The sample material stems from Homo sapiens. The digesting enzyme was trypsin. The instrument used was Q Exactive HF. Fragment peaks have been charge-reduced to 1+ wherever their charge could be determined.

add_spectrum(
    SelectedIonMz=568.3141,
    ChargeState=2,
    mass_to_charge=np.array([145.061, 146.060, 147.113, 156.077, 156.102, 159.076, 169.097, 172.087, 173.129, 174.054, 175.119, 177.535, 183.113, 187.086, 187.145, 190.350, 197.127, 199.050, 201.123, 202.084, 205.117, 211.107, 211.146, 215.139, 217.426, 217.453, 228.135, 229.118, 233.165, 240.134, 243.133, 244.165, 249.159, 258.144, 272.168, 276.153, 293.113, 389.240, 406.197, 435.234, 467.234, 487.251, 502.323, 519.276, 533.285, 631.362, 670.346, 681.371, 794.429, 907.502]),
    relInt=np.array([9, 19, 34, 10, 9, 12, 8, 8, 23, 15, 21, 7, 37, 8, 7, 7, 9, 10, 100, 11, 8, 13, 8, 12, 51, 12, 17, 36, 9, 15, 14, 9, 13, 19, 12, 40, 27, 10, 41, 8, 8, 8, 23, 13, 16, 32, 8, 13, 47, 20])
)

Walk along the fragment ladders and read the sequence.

Precursor m/z 568.3141, charge 2+, neutral mass 1134.614 Da.

y ladder (C-terminus first), start = water + proton (19.018):
y1 147.113: +128.095 = K
y2 276.153: +129.040 = E
y3 389.240: +113.087 = L/I
y4 502.323: +113.083 = L/I
y5 631.362: +129.039 = E
y6 794.429: +163.067 = Y
Last y -> MH+ (whole peptide): 341.19 = an unassigned stretch

Putting the steps together: [gap 341.19]YELLEK. This is not a full sequence. I and L are not distinguished.

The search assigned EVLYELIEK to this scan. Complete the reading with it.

341.19 = EVL (calculated 341.195)
The peptide's calculated mass is 1134.617 Da.

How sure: 0.99
Fragment ions: [(201.123, "a2"), (794.429, "y6"), (406.197, "internal LYE"), (276.153, "y2"), (229.118, "b2"), (147.113, "y1"), (631.362, "y5"), (293.113, "internal YE"), (502.323, "y4"), (258.144, "y2-H2O"), (243.133, "internal EL"), (211.107, "b2-H2O"), (215.139, "internal EL-CO"), (389.240, "y3"), (487.251, "b4-H2O")]